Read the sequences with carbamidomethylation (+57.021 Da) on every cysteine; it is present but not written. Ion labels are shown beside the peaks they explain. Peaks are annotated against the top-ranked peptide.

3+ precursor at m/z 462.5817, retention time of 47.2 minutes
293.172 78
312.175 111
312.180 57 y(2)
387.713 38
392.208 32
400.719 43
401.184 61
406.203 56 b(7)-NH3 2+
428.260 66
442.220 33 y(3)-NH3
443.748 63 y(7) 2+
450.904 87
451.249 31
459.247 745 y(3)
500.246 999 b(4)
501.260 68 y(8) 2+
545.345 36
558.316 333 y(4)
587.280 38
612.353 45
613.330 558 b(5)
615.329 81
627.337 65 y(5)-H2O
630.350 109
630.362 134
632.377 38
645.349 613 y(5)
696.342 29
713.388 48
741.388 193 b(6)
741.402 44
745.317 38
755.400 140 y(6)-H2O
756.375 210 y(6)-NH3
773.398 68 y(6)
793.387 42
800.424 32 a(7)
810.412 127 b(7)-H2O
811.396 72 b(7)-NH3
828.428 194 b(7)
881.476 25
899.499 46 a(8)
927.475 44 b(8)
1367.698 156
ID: VREDIQSVFHR (almost certain)
Modifications: none | Molecular formula: C60H96N20O18 | Monoisotopic mass: 1384.7211 Da | Mass error: +1.5 ppm | Explained intensity: 77% | Bonds covered: 7 of 10 | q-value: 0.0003 | Order not fixed by the main ion series: V1-E3, H10-R11

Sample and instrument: Protease for the digest: trypsin. Recorded on timsTOF HT.